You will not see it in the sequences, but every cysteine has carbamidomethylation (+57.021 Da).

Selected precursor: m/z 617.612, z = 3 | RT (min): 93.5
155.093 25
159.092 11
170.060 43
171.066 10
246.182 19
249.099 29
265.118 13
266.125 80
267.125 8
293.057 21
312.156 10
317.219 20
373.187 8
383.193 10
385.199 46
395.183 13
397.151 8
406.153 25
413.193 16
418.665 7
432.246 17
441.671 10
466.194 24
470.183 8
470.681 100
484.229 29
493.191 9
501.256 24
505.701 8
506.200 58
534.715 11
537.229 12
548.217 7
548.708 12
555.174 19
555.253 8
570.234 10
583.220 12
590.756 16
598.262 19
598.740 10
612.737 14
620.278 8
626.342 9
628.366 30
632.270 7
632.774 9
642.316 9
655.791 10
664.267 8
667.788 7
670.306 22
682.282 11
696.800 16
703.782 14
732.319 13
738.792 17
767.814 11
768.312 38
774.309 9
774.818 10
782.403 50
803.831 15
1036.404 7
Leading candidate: no peptide assigned
Observed mass: 1849.814 Da

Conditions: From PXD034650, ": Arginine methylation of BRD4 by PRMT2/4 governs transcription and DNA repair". The specimen is from Homo sapiens. Experimental condition: strain: HEK293T; material: Myc-BRD4 immunoprecipitate gel band; genotype: overexpression of Myc-BRD4. The proteins had been digested by trypsin. Mass spectrometer Orbitrap Fusion Lumos, fragmentation HCD.